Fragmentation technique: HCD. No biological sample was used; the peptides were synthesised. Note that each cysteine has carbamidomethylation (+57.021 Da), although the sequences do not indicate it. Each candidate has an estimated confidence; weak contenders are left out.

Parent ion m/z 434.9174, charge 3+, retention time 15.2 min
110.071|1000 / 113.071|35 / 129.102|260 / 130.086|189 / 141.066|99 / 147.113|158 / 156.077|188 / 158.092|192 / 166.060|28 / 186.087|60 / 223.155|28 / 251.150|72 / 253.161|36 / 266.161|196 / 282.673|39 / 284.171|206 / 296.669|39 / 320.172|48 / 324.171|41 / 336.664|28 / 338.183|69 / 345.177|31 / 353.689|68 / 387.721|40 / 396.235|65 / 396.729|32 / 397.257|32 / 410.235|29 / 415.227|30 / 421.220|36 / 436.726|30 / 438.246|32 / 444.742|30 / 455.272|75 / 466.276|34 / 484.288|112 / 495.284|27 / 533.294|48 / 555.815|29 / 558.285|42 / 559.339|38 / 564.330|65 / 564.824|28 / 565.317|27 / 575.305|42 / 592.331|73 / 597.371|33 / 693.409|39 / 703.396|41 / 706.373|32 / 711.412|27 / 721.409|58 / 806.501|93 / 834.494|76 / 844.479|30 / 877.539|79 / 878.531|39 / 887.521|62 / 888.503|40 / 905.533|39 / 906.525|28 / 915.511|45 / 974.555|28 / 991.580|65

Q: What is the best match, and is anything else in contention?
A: NAIRHNLSLHK
Reliability: confident, 99%

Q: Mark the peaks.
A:
  110.071 immonium H
  129.102 y1-H2O
  130.086 y1-NH3
  147.113 y1
  158.092 a2
  186.087 b2
  223.155 int LH-CO
  251.150 int LH
  266.161 y2-H2O
  284.171 y2
  296.669 b5²⁺
  320.172 int SLH-H2O
  338.183 int SLH
  345.177 b6-NH3²⁺
  353.689 b6²⁺
  397.257 y3
  410.235 b7²⁺
  438.246 b4-NH3
  444.742 b8-H2O²⁺
  455.272 b4
  466.276 y4-H2O
  484.288 y4
  575.305 b5-NH3
  592.331 b5
  597.371 y5
  693.409 y6-H2O
  706.373 b6
  711.412 y6